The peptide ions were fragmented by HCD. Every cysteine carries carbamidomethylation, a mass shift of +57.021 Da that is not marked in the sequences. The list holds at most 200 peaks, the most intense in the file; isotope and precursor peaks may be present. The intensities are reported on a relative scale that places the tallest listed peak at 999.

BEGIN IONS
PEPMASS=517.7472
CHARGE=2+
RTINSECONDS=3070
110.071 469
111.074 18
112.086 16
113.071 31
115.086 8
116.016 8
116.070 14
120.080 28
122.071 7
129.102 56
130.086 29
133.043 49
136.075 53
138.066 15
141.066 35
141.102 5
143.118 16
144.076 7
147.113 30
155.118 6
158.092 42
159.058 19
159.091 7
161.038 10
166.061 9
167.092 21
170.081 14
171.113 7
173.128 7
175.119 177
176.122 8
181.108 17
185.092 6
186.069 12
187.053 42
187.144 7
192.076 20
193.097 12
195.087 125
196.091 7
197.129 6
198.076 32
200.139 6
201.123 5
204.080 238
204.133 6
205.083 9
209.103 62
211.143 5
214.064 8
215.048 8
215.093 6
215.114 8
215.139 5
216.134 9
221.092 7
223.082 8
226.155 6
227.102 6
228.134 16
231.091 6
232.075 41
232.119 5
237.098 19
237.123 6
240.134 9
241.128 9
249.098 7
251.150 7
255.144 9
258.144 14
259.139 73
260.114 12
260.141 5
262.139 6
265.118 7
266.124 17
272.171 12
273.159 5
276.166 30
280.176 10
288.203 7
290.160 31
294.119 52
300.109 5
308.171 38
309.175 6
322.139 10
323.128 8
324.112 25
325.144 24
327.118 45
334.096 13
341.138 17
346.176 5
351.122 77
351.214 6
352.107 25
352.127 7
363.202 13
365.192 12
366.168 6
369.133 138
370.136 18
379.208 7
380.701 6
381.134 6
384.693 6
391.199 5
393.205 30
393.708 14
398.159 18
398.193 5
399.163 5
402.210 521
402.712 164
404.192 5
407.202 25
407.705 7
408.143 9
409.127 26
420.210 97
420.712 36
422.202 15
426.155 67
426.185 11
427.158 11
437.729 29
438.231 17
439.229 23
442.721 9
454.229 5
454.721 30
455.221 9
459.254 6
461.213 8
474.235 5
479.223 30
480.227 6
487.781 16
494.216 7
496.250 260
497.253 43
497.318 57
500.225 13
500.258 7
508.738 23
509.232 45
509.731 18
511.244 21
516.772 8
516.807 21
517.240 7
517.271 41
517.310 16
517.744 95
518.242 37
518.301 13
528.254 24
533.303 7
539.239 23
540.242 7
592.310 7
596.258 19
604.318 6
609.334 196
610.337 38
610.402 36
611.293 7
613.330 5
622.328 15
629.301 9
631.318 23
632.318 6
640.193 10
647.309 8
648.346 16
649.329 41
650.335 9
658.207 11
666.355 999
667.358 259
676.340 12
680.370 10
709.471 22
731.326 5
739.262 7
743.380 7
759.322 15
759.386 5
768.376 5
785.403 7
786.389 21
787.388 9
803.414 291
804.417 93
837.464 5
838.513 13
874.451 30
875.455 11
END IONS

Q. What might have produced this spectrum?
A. CAHGIGYTR
Reliability: confident
Runners-up: -

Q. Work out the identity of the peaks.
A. imm. H at 110.071, imm. H iso1 at 111.074, imm. R-NH3 at 112.086, a1 at 133.043, imm. Y at 136.075, internal GI-CO at 143.118, y1-NH3 at 158.092, internal HG-CO at 167.092, internal GI at 171.113, y1 at 175.119, y1 iso1 at 176.122, internal AH-CO at 181.108, internal GY-CO at 193.097, internal HG at 195.087, internal HG iso1 at 196.091, a2 at 204.080, a2 iso1 at 205.083, internal AH at 209.103, b2-H2O at 214.064, internal GY at 221.092, internal GIG at 228.134, b2 at 232.075, internal YT-CO at 237.123, y2-NH3 at 259.139, y2-NH3 iso1 at 260.141, internal YT at 265.118, internal AHG at 266.124, y2 at 276.166, internal HGI at 308.171, internal HGI iso1 at 309.175, internal GYT at 322.139, a3 at 341.138, b3-H2O at 351.122, b3-H2O iso1 at 352.127, internal HGIG at 365.192, b3 at 369.133, b3 iso1 at 370.136, internal AHGI at 379.208, internal GIGY at 391.199, y7-H2O^2+ at 393.205, y7-H2O^2+ iso1 at 393.708, a4 at 398.159, a4 iso1 at 399.163, y7^2+ at 402.210, y7^2+ iso1 at 402.712, b4-H2O at 408.143, y3-NH3 at 422.202, b4 at 426.155, b4 iso1 at 427.158, y8^2+ at 437.729, y8^2+ iso1 at 438.231, y3 at 439.229, y4-NH3 at 479.223, y4-NH3 iso1 at 480.227, y4 at 496.250, y4 iso1 at 497.253, precursor-H2O^2+ at 508.738, precursor-NH3^2+ at 509.232, precursor-NH3^2+ iso1 at 509.731, a5 at 511.244, precursor^2+ at 517.744, precursor^2+ iso1 at 518.242, b5 at 539.239, b5 iso1 at 540.242, y5-NH3 at 592.310, b6 at 596.258, y5 at 609.334, y5 iso1 at 610.337, y6-H2O at 648.346, y6-NH3 at 649.329, y6-NH3 iso1 at 650.335, y6 at 666.355, y6 iso1 at 667.358, a7 at 731.326, b7 at 759.322, y7-H2O at 785.403, y7-NH3 at 786.389, y7-NH3 iso1 at 787.388, y7 at 803.414, y7 iso1 at 804.417, y8 at 874.451, y8 iso1 at 875.455

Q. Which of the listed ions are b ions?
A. b2, b3, b4, b5, b6 and b7.